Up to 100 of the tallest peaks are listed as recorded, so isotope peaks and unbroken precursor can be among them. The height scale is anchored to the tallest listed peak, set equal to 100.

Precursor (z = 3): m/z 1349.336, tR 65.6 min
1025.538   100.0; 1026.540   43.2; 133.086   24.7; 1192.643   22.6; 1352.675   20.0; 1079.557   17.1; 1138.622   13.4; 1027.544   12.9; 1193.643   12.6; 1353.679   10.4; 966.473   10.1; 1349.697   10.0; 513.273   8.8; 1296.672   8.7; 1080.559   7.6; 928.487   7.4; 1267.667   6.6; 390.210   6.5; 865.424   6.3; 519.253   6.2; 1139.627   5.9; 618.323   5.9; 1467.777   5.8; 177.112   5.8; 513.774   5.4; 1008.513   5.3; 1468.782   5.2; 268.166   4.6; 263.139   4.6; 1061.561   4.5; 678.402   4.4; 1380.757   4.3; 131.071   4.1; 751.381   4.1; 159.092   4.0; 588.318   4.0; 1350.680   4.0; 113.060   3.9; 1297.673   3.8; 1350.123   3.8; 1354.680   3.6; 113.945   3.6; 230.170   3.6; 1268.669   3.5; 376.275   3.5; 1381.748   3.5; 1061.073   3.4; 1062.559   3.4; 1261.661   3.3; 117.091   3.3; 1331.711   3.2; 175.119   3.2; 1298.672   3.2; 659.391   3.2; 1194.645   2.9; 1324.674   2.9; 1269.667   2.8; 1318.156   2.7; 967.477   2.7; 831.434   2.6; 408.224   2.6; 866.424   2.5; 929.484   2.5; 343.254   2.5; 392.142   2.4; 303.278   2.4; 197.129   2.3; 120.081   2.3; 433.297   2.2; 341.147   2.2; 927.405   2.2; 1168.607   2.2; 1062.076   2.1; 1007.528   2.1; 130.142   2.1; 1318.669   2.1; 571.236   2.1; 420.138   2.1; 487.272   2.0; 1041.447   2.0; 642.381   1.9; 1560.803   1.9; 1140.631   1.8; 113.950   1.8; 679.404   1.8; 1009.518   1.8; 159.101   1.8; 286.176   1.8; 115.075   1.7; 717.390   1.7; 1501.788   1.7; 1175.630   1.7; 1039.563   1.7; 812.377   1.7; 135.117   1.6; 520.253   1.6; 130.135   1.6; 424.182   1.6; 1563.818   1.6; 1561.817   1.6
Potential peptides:
1. [TMT6plex]-EQTYNTLLC[Carbamidomethyl]PQDTELQDNWSLELPPNVVEGSAR | firm
Modifications: a TMT 6/10/11-plex tag on the N-terminus and carbamidomethylation on C9
Molecular formula: C172[13C]4H274N45[15N]O61S
Calculated monoisotopic mass: 4044.9578 Da
Share of listed intensity explained: 71%
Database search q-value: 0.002
Protein: Pregnancy zone protein (Pzp, Q61838)
Residues: 925-957
Protein's organism: Mus musculus
Neutral mass: 4044.986 Da
Order not shown by the fragments: E1-Q2, P10-W19, G30-A32
Matched peaks:
* 130.135 = tag reporter
* 130.142 = tag reporter
* 159.092 = W immonium
* 175.119 = y1
* 230.170 = intact tag
* 341.147 = int PQD
* 390.210 = y4
* 408.224 = int PPNV
* 487.272 = b2
* 513.273 = y10++
* 513.774 = y10++ isotope
* 519.253 = y5
* 520.253 = y5 isotope
* 571.236 = int PQDTE
* 588.318 = b3
* 618.323 = y6
* 717.390 = y7
* 751.381 = b4
* 831.434 = y8
* 865.424 = b5
* 866.424 = b5 isotope
* 928.487 = y9
* 929.484 = y9 isotope
* 966.473 = b6
* 967.477 = b6 isotope
* 1007.528 = y10-H2O
* 1008.513 = y10-NH3
* 1009.518 = y10-NH3 isotope
* 1025.538 = y10
* 1026.540 = y10 isotope
* 1027.544 = y10 2nd isotope
* 1079.557 = b7
* 1080.559 = b7 isotope
* 1138.622 = y11
* 1139.627 = y11 isotope
* 1140.631 = y11 2nd isotope
* 1192.643 = b8
* 1193.643 = b8 isotope
* 1194.645 = b8 2nd isotope
* 1267.667 = y12
* 1268.669 = y12 isotope
* 1269.667 = y12 2nd isotope
* 1324.674 = a9
* 1352.675 = b9
* 1353.679 = b9 isotope
* 1354.680 = b9 2nd isotope
* 1380.757 = y13
* 1381.748 = y13 isotope
* 1467.777 = y14
* 1468.782 = y14 isotope

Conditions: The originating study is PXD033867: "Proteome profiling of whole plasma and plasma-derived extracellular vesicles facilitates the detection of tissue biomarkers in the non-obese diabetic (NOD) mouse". The sample originates from Mus musculus. The sample: strain: NOD; fraction: HiRIEF fraction 02. Protein digestion was performed with trypsin. The instrument was Q Exactive HF, and the fragmentation method was HCD.